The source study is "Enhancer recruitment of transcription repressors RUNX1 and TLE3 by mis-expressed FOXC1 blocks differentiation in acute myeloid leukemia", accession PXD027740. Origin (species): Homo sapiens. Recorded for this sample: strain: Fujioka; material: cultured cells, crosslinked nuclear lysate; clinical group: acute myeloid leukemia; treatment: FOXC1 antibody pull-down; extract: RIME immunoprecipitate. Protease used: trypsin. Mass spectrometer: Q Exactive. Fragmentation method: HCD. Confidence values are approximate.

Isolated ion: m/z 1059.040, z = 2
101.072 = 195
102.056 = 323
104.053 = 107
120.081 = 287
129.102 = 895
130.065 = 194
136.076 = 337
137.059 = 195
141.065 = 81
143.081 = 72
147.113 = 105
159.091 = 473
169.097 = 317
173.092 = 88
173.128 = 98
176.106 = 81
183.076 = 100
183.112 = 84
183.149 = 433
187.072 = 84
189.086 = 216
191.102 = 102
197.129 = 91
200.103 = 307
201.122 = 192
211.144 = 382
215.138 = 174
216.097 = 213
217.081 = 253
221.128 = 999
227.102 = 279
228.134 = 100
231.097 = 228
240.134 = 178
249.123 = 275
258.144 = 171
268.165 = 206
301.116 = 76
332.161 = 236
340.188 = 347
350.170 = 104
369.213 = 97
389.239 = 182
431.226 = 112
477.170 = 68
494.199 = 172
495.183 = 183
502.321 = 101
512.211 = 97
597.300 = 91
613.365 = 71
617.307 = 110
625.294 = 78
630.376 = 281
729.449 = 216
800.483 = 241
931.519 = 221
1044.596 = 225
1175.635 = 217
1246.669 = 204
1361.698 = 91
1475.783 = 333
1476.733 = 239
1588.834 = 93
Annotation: y1 +K at 147.113; y3 +LE at 389.239; y4 +L at 502.321; y5 +Q at 630.376; y6 +V at 729.449; y7 +A at 800.483; y8 +M at 931.519; y9 +L at 1044.596; y10 +M at 1175.635; y11 +A at 1246.669; y12 +D at 1361.698; y13 +N at 1475.783; y14 +I at 1588.834; b2 +AQ at 200.103; y1-18 at 129.102; y2-18 at 258.144; y5-17 at 613.365; b2-17 at 183.076; b6-17 at 512.211; b7-17 at 625.294; internal GGT at 216.097; imm Q at 101.072; imm E at 102.056; imm M at 104.053
Suggested sequence: AQGGTNINDAMLMAVQLLEK
Conf.: confident
Modified residues: none | Matched intensity: 38% | Bond coverage: 14 of 19 | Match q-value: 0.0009 | Protein: Inter-alpha-trypsin inhibitor heavy chain H4 (ITIH4, Q3T052) | Protein's organism: Bos taurus | Neutral mass: 2116.065 Da | Termini: one end was not made by the enzyme | Residues whose order the peaks leave open: A1-Q2, G3-N6, L18-E19